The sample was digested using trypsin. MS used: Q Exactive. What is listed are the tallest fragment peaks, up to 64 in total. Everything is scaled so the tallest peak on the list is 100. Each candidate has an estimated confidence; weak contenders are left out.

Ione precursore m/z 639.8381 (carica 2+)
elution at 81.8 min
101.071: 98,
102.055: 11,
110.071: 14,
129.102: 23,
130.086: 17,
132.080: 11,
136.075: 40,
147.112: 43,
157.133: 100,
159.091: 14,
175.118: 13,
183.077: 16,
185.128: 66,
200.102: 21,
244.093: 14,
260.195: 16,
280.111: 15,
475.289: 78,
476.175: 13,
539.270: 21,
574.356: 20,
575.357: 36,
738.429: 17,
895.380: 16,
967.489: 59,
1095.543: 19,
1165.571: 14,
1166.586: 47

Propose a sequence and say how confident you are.
IAQDNYVSQLK [confident]

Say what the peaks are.
101.071  imm. Q
129.102  y1-H2O
130.086  y1-NH3
136.075  imm. Y
147.112  y1
157.133  a2
185.128  b2
200.102  int(AQ)
244.093  int(QD)
260.195  y2
475.289  y4
539.270  y9-NH3(2+)
574.356  y5
1165.571  y10

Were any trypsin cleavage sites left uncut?
Missed sites: 0.

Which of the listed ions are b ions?
b2.

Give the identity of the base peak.
It is a2 at m/z 157.133: the first 2 residues (IA), charge 1+, minus CO.